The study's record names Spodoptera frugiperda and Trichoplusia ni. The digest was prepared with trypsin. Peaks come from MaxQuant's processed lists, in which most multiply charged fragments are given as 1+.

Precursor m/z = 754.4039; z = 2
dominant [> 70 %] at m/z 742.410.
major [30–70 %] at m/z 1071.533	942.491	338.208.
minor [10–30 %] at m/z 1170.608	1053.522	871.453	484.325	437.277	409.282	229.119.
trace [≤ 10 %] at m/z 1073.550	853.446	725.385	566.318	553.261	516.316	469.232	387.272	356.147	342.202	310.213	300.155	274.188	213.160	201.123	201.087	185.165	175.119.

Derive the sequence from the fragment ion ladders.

The 2+ precursor at m/z 754.4039 corresponds to a neutral mass of 1506.793 Da.

With water plus a proton (19.018) as the starting point, the y ladder from the C-terminus reads:
y1 175.119: +156.101 = R
y2 274.188: +99.069 = V
y3 387.272: +113.084 = L/I
y4 516.316: +129.044 = E
y6 742.410: +226.094 = maybe E + P; order not shown
y7 871.453: +129.043 = E
y8 942.491: +71.038 = A
y9 1071.533: +129.042 = E
y10 1170.608: +99.075 = V
From the final y ion to the full peptide (MH+): 337.19 = an open gap

b series, read from the N-terminus, beginning at a proton (1.007):
b? 338.208: +337.201 = an open gap
b? 437.277: +99.069 = V
b? 566.318: +129.041 = E

Partial sequence: [337.201]VEAE[226.094]ELVR. Any L could be I.

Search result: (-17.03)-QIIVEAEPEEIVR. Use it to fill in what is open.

337.201 Da is (-17.03)-QII, whose residues add up to 337.200.
226.094 Da is PE, whose residues add up to 226.095.
Its calculated mass is 1506.793 Da, and the precursor gives 1506.793.

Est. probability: 99%
Interpreted peaks:
mz,ion
175.119,y1
185.165,internal IV-CO
201.087,internal EA
201.123,internal VE-CO
213.160,internal IV
229.119,internal VE
274.188,y2
300.155,internal VEA
310.213,a3
338.208,b3
342.202,internal IVE
356.147,internal EPE
387.272,y3
409.282,a4
437.277,b4
469.232,internal PEEI
516.316,y4
566.318,b5
725.385,y6-NH3
742.410,y6
853.446,y7-H2O
871.453,y7
942.491,y8
1053.522,y9-H2O
1071.533,y9
1170.608,y10